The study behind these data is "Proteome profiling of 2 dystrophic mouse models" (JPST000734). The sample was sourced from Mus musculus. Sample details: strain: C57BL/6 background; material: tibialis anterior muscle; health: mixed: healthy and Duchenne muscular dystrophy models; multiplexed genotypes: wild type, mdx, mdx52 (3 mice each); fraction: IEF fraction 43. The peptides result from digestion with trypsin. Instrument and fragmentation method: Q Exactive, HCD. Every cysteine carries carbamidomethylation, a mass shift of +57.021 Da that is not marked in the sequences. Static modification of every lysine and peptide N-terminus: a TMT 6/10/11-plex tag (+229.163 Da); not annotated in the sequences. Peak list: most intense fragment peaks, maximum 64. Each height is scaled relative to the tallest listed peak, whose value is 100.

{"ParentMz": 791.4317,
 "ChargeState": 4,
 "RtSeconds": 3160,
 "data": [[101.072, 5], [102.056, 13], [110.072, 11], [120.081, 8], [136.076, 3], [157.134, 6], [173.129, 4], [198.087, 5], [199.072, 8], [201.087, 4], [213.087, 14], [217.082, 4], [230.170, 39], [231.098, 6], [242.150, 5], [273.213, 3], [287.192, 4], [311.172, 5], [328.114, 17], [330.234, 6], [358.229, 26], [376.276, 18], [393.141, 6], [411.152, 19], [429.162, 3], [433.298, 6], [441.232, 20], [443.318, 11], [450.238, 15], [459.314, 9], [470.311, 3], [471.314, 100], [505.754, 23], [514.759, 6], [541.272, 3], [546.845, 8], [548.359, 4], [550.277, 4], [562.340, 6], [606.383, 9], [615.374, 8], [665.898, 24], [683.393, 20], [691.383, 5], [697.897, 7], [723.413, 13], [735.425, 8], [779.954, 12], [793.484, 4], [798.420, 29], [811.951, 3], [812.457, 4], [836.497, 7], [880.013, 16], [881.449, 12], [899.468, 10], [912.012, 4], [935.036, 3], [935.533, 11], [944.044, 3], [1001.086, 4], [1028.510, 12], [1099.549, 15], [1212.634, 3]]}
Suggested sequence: GALPDDTEALQSLIDTHKEFM[Oxidation]K
P(correct): 99%
Could also be: none close
Modifications: oxidation on M21 | Bonds covered: 13 of 21 | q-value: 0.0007 | Precursor neutral mass: 3161.698 Da | Order not fixed by the main ion series: P4-D5, S12-L13, I14-D15, T16-M21
Fragment ions: 101.072 [Imm-Q], 102.056 [Imm-E], 110.072 [Imm-H], 120.081 [Imm-F], 199.072 [int. DT-H2O], 201.087 [int. EA], 213.087 [int. PD], 217.082 [int. DT], 230.170 [intact tag], 231.098 [int. TE], 242.150 [int. LQ], 287.192 [b1+], 328.114 [int. PDD], 330.234 [a2+], 358.229 [b2+], 376.276 [y1+], 429.162 [int. PDDT], 443.318 [a3+], 459.314 [y2-CH4SO+], 471.314 [b3+], 606.383 [y3-CH4SO+], 665.898 [y7-CH4SO++], 683.393 [b5+], 697.897 [y7++], 735.425 [y4-CH4SO+], 779.954 [y9-CH4SO++], 798.420 [b6+], 811.951 [y9++], 812.457 [y9++ iso1], 880.013 [y11-CH4SO++], 881.449 [b7-H2O+], 899.468 [b7+], 912.012 [y11++], 1028.510 [b8+], 1099.549 [b9+], 1212.634 [b10+]